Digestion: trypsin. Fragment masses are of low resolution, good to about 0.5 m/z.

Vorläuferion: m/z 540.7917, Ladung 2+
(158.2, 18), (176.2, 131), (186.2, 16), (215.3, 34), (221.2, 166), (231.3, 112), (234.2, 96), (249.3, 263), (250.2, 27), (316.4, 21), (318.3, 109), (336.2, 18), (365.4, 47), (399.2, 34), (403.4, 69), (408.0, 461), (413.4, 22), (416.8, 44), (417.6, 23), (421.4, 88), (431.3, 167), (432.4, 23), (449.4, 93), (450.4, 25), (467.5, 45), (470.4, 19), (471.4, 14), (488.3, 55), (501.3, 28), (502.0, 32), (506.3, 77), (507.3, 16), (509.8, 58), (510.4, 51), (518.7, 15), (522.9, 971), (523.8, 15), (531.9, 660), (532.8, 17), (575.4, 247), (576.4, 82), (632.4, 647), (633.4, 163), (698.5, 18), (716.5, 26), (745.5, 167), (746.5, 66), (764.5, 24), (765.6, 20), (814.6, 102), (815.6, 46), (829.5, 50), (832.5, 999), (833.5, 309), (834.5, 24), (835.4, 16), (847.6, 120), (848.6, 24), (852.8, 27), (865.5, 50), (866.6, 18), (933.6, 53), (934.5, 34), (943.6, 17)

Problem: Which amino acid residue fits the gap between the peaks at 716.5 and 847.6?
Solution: With a residue mass of 131.0, methionine (M) matches the gap of 131.1.

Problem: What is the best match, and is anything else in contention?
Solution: FTSLGPLMSK
Match probability: 0.99

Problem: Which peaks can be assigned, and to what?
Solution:
- a2, 221.2
- b2-H2O, 231.3
- y2, 234.2
- b2, 249.3
- b3-H2O, 318.3
- b3, 336.2
- y3, 365.4
- y8-H2O²⁺, 408.0
- y8²⁺, 416.8
- a4, 421.4
- b4-H2O, 431.3
- b4-H2O isotope, 432.4
- b4, 449.4
- b4 isotope, 450.4
- y9²⁺, 467.5
- b5-H2O, 488.3
- b5, 506.3
- b5 isotope, 507.3
- prec-H2O²⁺, 531.9
- y5, 575.4
- y5 isotope, 576.4
- y6, 632.4
- y6 isotope, 633.4
- b7-H2O, 698.5
- b7, 716.5
- y7, 745.5
- y7 isotope, 746.5
- y8-H2O, 814.6
- b8-H2O, 829.5
- y8, 832.5
- y8 isotope, 833.5
- b8, 847.6
- b8 isotope, 848.6
- y9, 933.6
- b9, 934.5

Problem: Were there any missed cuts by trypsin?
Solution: There are none.

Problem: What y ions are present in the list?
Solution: y2, y3, y5, y6, y7, y8 and y9.

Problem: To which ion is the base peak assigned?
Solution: m/z 832.5 is due to y8, that is, the last 8 residues (SLGPLMSK), charge 1+.

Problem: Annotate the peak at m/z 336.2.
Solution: The ion b3 accounts for m/z 336.2: the first 3 residues (FTS), charge 1+.